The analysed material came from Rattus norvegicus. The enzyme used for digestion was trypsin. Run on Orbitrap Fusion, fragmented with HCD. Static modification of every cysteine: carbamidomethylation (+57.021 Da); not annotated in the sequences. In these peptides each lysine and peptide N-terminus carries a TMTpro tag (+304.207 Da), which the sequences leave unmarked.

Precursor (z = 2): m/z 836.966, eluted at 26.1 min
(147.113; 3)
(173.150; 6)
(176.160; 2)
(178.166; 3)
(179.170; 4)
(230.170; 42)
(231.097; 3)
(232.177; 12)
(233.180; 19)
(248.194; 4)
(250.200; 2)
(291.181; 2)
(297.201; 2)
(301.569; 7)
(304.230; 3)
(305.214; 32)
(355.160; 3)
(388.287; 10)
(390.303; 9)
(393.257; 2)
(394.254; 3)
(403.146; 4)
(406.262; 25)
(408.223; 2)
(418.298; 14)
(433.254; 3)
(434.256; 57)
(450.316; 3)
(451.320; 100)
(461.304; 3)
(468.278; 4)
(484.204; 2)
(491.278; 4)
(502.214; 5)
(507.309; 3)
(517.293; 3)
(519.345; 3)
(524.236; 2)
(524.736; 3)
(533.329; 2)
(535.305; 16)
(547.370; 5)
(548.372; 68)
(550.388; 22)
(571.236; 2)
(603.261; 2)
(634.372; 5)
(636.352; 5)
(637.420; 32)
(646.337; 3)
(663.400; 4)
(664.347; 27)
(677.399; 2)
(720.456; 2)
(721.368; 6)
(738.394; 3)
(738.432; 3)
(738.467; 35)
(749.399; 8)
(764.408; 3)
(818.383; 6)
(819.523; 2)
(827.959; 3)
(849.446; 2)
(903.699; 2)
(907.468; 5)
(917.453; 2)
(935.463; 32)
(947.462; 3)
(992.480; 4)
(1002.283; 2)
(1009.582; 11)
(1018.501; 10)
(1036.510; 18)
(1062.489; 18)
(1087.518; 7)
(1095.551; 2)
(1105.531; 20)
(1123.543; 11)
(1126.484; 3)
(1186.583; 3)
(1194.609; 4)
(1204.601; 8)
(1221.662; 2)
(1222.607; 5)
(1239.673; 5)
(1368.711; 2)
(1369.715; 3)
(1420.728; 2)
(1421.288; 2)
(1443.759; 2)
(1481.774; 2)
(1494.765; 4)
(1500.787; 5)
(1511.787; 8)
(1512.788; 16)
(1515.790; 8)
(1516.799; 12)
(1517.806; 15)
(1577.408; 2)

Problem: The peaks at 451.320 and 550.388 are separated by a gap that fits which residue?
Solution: Gap: 99.068 | Match: valine (V) | Residue mass: 99.068

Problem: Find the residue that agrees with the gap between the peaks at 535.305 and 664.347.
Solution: Gap 129.042: glutamate (E), residue mass 129.043.

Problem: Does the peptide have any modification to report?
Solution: None to report.

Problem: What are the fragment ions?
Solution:
int. TE: 231.097
cleaved tag: 305.214
int. TEGD: 403.146
a1: 406.262
b1: 434.256
y1: 451.320
a2: 507.309
b2-18: 517.293
b2: 535.305
y2: 550.388
a3: 636.352
y3: 637.420
b3-18: 646.337
b3: 664.347
y4-18: 720.456
b4: 721.368
y4: 738.467
b5-18: 818.383
y5-18: 819.523
precursor-18^2: 827.959
a6: 907.468
b6-18: 917.453
b6: 935.463
y7: 1009.582
b7-18: 1018.501
b7: 1036.510
a8: 1095.551
b8-18: 1105.531
b8: 1123.543
a9: 1194.609
b9-18: 1204.601
y9-18: 1221.662
b9: 1222.607
y9: 1239.673

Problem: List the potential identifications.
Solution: {"ETEGDVTSVK": "99%"}

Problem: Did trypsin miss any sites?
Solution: Missed cleavages: none.

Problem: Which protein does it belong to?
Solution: T-complex protein 1 subunit theta (Cct8, D4ACB8), residues 226 to 235.

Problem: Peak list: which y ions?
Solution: y1, y2, y3, y4, y7 and y9.

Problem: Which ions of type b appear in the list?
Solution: b1, b2, b3, b4, b6, b7, b8 and b9.